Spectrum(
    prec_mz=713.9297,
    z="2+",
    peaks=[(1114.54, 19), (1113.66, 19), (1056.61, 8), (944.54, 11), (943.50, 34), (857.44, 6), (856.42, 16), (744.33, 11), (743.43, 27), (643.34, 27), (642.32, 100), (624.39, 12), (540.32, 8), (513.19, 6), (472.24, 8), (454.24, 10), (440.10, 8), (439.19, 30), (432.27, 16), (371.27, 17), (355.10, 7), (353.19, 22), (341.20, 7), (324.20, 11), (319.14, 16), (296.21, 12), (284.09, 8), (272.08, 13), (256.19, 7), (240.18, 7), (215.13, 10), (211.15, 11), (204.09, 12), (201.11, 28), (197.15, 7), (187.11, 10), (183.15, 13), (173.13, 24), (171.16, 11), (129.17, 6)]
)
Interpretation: VTIGLSLTPLLDGK
Confidence: secure
Chemical formula: C65H115N15O20; Calculated mass: 1425.8443 Da; Share of listed intensity explained: 71%; Backbone bonds with an ion: 10 of 13; Protein match: ATP-dependent zinc metalloprotease FtsH (ftsH, Q10ZF7); Protein positions: 443-456; Species: Trichodesmium erythraeum; Measured neutral mass: 1425.845 Da; Order not fixed by the main ion series: V1-T2, P9-L10, G13-K14
Peak labels: {"129.17": "y1-H2O", "173.13": "a2", "183.15": "b2-H2O", "187.11": "y2-NH3", "201.11": "b2", "204.09": "y2", "296.21": "b3-H2O", "319.14": "y3", "353.19": "b4-H2O", "371.27": "b4", "432.27": "y4", "472.24": "y9(2+)", "624.39": "y6-H2O", "642.32": "y6", "643.34": "y6 M+1", "743.43": "y7", "744.33": "y7 M+1", "856.42": "y8", "857.44": "y8 M+1", "943.50": "y9", "944.54": "y9 M+1", "1056.61": "y10", "1113.66": "y11"}

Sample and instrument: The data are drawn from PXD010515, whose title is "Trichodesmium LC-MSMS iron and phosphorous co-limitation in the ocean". Sample source (organism): Trichodesmium erythraeum IMS101. Sample conditions: strain: IMS101. Digest: trypsin. Measured on Orbitrap Fusion. Low-resolution MS/MS; allow 0.5 m/z on fragment masses.